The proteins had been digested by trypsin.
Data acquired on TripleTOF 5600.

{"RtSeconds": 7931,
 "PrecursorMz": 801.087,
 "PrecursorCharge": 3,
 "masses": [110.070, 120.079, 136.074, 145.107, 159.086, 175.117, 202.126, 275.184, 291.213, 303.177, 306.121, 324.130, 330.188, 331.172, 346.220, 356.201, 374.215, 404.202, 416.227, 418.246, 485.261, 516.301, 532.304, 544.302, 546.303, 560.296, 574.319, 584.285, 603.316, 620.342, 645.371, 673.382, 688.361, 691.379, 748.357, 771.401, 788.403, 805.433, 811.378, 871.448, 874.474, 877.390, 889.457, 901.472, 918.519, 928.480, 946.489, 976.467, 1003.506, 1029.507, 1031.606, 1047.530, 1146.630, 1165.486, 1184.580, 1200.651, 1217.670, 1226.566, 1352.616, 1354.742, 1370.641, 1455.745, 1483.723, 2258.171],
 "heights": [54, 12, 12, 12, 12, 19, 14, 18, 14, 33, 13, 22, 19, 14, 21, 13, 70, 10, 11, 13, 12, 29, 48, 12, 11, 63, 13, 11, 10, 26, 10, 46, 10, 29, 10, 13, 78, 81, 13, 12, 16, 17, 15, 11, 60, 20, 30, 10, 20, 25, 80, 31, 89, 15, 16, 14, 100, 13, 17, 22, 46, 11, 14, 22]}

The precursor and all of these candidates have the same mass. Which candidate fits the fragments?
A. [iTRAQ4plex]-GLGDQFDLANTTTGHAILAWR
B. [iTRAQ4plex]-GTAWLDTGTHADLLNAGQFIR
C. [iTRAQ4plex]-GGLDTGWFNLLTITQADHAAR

(B)

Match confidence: secure
Fragment annotation:
* 1217.67 = y(11)
* 1146.63 = y(10)
* 805.43 = y(7)
* 1031.61 = y(9)
* 788.40 = b(6)
* 374.22 = b(3)
* 560.30 = b(4)
* 918.52 = y(8)
* 110.07 = immonium H
* 532.30 = a(4)
* 673.38 = b(5)
* 1370.64 = b(12)
* 303.18 = b(2)
* 1047.53 = b(9)
* 946.49 = b(8)
* 516.30 = y(9) 2+
* 691.38 = y(6)
* 620.34 = y(5)
* 1029.51 = b(9)-H2O
* 1354.74 = y(12)
* 324.13 = internal HAD
* 346.22 = a(3)
* 928.48 = b(8)-H2O
* 175.12 = y(1)
* 275.18 = a(2)
* 1352.62 = b(12)-H2O
* 1184.58 = b(10)
* 889.46 = b(7)
* 1483.72 = b(13)
* 1200.65 = y(11)-NH3
* 356.20 = b(3)-H2O
* 418.25 = y(3)-NH3
* 871.45 = b(7)-H2O
* 120.08 = immonium F
* 546.30 = y(4)-NH3
* 1455.75 = y(13)
* 901.47 = y(8)-NH3
* 603.32 = y(5)-NH3